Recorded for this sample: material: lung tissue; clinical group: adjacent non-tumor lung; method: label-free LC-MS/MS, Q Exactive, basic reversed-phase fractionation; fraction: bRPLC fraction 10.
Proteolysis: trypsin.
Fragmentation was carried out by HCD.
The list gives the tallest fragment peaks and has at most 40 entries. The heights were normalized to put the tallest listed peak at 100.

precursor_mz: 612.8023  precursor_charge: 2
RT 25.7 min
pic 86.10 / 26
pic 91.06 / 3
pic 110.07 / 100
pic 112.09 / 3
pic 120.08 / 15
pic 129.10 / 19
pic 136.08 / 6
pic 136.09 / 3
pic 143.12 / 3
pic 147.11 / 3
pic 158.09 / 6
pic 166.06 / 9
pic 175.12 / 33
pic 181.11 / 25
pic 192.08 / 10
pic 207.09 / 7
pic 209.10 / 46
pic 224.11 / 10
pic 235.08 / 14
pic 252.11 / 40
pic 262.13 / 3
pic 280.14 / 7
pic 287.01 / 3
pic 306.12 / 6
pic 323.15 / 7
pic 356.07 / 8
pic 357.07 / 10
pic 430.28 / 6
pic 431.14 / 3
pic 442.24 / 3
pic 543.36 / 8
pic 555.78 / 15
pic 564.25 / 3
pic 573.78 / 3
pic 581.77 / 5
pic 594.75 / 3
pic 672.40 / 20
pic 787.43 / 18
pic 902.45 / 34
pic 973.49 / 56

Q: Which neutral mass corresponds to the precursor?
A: Neutral mass: 1223.590 Da; formula: (m/z − 1.00728) × 2.

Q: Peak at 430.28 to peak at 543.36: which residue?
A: Gap of 113.08 observed, consistent with residue mass 113.08 for leucine or isoleucine (L/I).

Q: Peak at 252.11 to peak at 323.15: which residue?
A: The interval measures 71.04 and matches alanine (A), residue mass 71.04.

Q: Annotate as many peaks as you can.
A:
* 175.12 = y1
* 430.28 = y4
* 543.36 = y5
* 672.40 = y6
* 787.43 = y7
* 902.45 = y8
* 973.49 = y9
* 555.78 = y10²⁺
* 252.11 = b2
* 323.15 = b3
* 158.09 = y1-NH3
* 224.11 = a2
* 181.11 = internal-HA-CO
* 209.10 = internal-HA
* 431.14 = internal-ADDE
* 86.10 = imm L/I
* 110.07 = imm H
* 112.09 = imm R-NH3

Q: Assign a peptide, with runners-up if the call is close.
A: [Carbamyl]-AHADDELAALR
Posterior probability: 99%